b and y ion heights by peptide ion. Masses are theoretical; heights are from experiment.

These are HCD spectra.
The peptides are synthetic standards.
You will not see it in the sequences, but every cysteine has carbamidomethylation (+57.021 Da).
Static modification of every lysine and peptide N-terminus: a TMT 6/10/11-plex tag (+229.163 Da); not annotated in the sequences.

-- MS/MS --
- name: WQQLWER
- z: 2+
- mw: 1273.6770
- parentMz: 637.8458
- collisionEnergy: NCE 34
175.119	999 y1+;
785.451	320 b4+;
672.367	270 b3+;
416.250	200 b1+;
1100.573	170 b6+;
544.308	150 b2+;
859.442	120 y6+;
971.530	120 b5+;
490.241	80 y3+;
304.162	60 y2+;
603.325	60 y4+;
731.383	60 y5+

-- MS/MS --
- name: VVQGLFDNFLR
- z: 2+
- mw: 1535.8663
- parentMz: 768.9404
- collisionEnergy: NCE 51
329.239	999 b1+;
175.119	889 y1+;
613.387	559 b4+;
428.307	440 b2+;
556.366	310 b3+;
549.314	300 y4+;
288.203	120 y2+;
726.471	120 b5+;
435.271	70 y3+;
988.567	40 b7+;
664.341	20 y5+;
981.515	10 y8+

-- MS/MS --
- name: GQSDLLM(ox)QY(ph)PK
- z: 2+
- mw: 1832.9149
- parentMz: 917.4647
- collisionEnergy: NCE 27
473.328	999 y2+;
617.309	859 b4+;
843.477	490 b6+;
1361.601	250 b9+;
730.393	240 b5+;
991.452	220 y5+;
1217.620	220 y7+;
716.358	180 y3+;
415.250	170 b2+;
990.513	150 b7+;
502.282	120 b3+;
376.276	110 y1+;
1104.536	110 y6+;
1118.571	100 b8+;
287.192	90 b1+;
1419.679	60 y9+

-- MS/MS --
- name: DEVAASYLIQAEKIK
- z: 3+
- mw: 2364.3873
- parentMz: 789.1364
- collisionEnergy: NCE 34
474.240	999 b2+;
376.276	899 y1+;
802.414	599 b6+;
345.197	500 b1+;
573.308	500 b3+;
423.812	400 y3++;
489.360	400 y2+;
587.882	400 y6++;
644.345	400 b4+;
715.382	400 b5+;
1078.562	400 b8+;
523.852	300 y5++;
939.025	300 b13++;
965.478	300 b7+;
1046.697	300 y5+;
488.334	200 y4++;
846.618	200 y3+;
975.660	200 y4+;
1174.756	200 y6+;
644.424	100 y7++;
700.966	100 y8++;
782.497	100 y9++;
826.013	100 y10++;
861.532	100 y11++;
897.050	100 y12++;
995.567	100 b14++;
1191.646	100 b9+

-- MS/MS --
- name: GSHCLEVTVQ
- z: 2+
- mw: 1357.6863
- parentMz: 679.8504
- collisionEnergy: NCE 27
457.224	999 b6++;
506.758	762 b7++;
557.282	631 b8++;
147.076	394 y1+;
1012.508	263 b7+;
246.145	210 y2+;
913.440	210 b6+;
392.702	184 b5++;
606.816	158 b9++;
1113.556	131 b8+;
347.193	105 y3+;
671.313	105 b4+;
784.397	105 b5+;
511.283	79 b3+;
446.261	53 y4+;
1212.624	53 b9+

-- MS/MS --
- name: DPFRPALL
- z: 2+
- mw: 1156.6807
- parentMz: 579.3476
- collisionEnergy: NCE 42
345.197	999 b1+;
813.498	799 y7+;
442.250	220 b2+;
373.213	180 b4++;
589.318	110 b3+;
245.186	90 y2+;
413.276	80 y4+;
457.258	60 b6++;
132.102	30 y1+;
421.740	20 b5++;
513.800	20 b7++;
569.377	20 y5+;
716.445	10 y6+